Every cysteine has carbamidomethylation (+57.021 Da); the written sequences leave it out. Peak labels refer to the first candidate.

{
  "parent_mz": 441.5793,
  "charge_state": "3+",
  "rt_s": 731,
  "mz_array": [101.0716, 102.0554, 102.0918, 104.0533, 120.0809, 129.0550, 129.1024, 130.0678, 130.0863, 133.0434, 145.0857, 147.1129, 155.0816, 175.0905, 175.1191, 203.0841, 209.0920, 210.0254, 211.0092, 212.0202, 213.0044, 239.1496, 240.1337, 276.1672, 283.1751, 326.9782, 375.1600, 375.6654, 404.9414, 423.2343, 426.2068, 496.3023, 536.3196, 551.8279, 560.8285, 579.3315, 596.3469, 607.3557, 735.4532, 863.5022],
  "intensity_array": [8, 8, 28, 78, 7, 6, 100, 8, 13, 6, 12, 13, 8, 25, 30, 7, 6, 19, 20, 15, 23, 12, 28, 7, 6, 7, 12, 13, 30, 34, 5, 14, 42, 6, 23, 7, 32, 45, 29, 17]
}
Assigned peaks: 175.1191 y1 | 276.1672 y2 | 423.2343 y3 | 536.3196 y4 | 607.3557 y5 | 735.4532 y6 | 863.5022 y7 | 496.3023 y8(2+) | 560.8285 y9(2+) | 596.3469 y10(2+) | 203.0841 b2 | 551.8279 y9-H2O(2+) | 175.0905 a2 | 101.0716 immonium Q | 102.0554 immonium E | 104.0533 immonium M | 120.0809 immonium F
Proposed peptides:
1. MAEKQKALFTR - 99%
Theoretical neutral mass: 1321.7176 Da | Precursor error: -1.2 ppm | Share of listed intensity explained: 51% | Protein match: Radial spoke head protein 6 homolog A (RSPH6A, Q9H0K4) | Position in protein: 271-281 | Order taken from the database: none

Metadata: Biological source: Homo sapiens. Sample conditions: material: ejaculated spermatozoa. Peptides were produced with trypsin as the protease. Dissociation method: HCD.